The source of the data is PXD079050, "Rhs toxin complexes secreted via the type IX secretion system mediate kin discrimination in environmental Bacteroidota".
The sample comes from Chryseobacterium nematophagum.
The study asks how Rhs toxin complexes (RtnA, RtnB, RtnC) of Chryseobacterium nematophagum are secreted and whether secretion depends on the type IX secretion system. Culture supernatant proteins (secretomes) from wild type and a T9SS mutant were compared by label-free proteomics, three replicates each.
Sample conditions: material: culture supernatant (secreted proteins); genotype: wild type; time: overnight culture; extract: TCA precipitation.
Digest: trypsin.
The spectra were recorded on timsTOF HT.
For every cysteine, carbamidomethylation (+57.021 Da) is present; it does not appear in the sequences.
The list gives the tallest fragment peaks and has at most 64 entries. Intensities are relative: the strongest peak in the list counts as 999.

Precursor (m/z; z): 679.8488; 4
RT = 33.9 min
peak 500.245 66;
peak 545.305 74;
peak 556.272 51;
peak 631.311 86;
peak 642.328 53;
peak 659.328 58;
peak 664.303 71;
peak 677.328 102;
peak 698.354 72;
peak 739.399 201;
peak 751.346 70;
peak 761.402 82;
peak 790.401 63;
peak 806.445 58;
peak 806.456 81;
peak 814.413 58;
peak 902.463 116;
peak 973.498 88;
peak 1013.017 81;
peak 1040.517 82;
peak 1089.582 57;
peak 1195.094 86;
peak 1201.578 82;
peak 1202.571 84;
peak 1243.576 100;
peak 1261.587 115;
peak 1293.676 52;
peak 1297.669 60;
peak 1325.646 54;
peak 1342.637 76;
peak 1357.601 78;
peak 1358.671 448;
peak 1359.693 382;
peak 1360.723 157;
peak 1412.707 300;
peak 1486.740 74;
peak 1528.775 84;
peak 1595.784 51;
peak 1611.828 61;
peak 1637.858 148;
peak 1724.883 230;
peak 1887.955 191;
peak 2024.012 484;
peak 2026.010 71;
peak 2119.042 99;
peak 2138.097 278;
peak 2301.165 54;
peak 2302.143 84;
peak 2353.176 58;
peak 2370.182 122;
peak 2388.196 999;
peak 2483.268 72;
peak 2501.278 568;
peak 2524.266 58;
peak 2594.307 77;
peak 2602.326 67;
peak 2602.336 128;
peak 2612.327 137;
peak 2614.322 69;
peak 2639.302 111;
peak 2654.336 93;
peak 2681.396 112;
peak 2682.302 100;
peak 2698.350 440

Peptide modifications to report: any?
No modifications to list.

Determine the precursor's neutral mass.
Applying (m/z − 1.00728) × 4 yields 2715.366 Da.

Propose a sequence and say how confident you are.
NTLSYLHYSPKPINDAYSKDVYK - 0.99

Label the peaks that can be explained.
{"y6": 739.399, "y7": 902.463, "y8": 973.498, "y10": 1202.571, "y12": 1412.707, "y14": 1637.858, "y15": 1724.883, "y16": 1887.955, "y17++": 1013.017, "y18": 2138.097, "y19": 2301.165, "y20": 2388.196, "y21": 2501.278, "y22": 2602.326, "y20-H2O": 2370.182, "y21-H2O": 2483.268, "b14-NH3": 1611.828, "b21-H2O++": 1195.094}